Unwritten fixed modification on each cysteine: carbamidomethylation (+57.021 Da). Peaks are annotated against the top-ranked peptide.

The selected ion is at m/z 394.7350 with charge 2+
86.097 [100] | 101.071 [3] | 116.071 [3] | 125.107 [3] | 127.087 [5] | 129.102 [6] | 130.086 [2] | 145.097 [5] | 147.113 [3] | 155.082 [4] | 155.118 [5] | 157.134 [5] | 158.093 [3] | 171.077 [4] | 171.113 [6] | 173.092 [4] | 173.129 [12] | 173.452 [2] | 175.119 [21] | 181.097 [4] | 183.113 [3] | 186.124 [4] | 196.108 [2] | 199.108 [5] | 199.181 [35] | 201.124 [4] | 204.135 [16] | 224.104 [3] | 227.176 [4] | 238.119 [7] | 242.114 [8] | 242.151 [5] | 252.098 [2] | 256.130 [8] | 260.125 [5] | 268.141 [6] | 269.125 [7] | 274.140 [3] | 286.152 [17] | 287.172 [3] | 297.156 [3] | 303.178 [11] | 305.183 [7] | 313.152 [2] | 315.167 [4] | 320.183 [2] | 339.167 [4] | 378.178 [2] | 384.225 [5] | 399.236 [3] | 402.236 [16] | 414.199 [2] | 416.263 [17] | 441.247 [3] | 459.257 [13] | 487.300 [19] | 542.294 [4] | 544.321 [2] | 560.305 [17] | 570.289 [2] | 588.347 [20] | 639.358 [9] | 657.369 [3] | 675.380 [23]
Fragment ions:
175.12  y(1)
303.18  y(2)
416.26  y(3)
487.30  y(4)
588.35  y(5)
675.38  y(6)
201.12  b(2)
158.09  y(1)-NH3
286.15  y(2)-NH3
399.24  y(3)-NH3
657.37  y(6)-H2O
183.11  b(2)-H2O
173.13  a(2)
145.10  int. TA-CO
155.08  int. TA-H2O
173.09  int. TA
242.11  int. STA-H2O
242.15  int. LQ
260.13  int. STA
86.10  imm L/I
101.07  imm Q
What it could be:
1. LSTALQR (50%)
2. LSTAIQR (50%)
Mass alone cannot separate the I and L versions.
Probably mixed in: LITGPTGK, 2+, precursor 393.74. Ions: y(1) 147.11, y(2) 204.14, b(2) 227.18, y(3) 305.18, y(4) 402.24, y(5) 459.26, y(6) 560.31

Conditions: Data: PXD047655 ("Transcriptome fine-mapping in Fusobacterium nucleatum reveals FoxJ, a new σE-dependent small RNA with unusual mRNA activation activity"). The material is from Fusobacterium nucleatum subsp. nucleatum ATCC 23726. Conditions of this sample: strain: ATCC 23726; material: cells; genome: NZ_CP028109.1. Digestion was done with trypsin. For these measurements the instrument was Orbitrap Fusion and fragmentation was done by HCD.